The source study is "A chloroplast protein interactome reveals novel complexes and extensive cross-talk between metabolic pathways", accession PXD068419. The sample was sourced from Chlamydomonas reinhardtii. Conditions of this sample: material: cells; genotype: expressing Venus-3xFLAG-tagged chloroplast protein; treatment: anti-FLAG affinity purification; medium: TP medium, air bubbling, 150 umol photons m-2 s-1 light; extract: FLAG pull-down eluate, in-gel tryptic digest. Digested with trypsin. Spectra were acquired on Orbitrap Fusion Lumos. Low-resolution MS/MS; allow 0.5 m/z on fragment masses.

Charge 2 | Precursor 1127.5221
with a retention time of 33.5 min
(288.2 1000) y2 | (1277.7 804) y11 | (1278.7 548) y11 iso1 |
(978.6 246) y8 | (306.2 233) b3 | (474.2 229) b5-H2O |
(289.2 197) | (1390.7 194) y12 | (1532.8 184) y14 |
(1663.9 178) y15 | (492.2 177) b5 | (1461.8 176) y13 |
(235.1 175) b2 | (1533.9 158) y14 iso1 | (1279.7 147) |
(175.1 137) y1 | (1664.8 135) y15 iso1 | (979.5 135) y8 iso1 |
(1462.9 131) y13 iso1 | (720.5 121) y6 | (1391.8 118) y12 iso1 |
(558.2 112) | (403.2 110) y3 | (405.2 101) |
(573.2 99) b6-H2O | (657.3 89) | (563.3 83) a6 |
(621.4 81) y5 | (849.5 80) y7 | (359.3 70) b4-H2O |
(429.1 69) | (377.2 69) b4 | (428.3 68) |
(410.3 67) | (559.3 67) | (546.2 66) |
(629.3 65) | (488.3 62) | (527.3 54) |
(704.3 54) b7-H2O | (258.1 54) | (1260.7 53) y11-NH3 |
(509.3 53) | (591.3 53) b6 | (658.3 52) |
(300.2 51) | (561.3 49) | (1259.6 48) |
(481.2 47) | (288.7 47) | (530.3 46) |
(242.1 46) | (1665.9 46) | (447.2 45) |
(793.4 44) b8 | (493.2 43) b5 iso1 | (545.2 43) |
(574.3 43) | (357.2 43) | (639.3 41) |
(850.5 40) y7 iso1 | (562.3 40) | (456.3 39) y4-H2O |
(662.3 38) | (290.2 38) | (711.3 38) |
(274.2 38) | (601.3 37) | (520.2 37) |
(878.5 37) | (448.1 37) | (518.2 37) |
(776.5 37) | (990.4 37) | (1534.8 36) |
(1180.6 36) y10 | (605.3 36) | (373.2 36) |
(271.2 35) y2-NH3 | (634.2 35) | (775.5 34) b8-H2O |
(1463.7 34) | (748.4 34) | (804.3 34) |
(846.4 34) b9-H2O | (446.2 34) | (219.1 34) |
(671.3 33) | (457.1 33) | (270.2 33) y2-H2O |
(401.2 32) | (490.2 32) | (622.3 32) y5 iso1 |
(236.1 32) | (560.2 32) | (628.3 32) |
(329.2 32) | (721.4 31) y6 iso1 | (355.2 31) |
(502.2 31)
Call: SM(ox)AADVMAALPSDEEVFADLR [99%]
PTMs: oxidation on M2
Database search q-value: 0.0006
Source protein: Uncharacterized protein (CHLRE_16g659950v5, A8J8M5)
Protein positions: 229-249
Taxon: Chlamydomonas reinhardtii
Measured neutral mass: 2253.030 Da
Order not fixed by the main ion series: S1-M2, S12-D13, F17-A18